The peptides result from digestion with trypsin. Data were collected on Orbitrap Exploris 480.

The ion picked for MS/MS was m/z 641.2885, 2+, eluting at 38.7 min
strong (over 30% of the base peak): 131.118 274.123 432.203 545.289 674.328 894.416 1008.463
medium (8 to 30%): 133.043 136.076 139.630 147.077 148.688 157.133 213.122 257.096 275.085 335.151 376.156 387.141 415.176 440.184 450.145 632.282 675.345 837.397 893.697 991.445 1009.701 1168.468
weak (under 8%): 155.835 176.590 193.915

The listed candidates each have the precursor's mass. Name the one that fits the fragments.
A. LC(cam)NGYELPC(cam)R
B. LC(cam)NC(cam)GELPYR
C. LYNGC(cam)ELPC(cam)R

Answer A: LC(cam)NGYELPC(cam)R.

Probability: 99%
Matched peaks: 133.043 is imm. C(cam), 136.076 is imm. Y, 274.123 is b2, 335.151 is y2, 415.176 is y3-17, 432.203 is y3, 545.289 is y4, 632.282 is parent-18(2+), 674.328 is y5, 837.397 is y6, 894.416 is y7, 991.445 is y8-17, 1008.463 is y8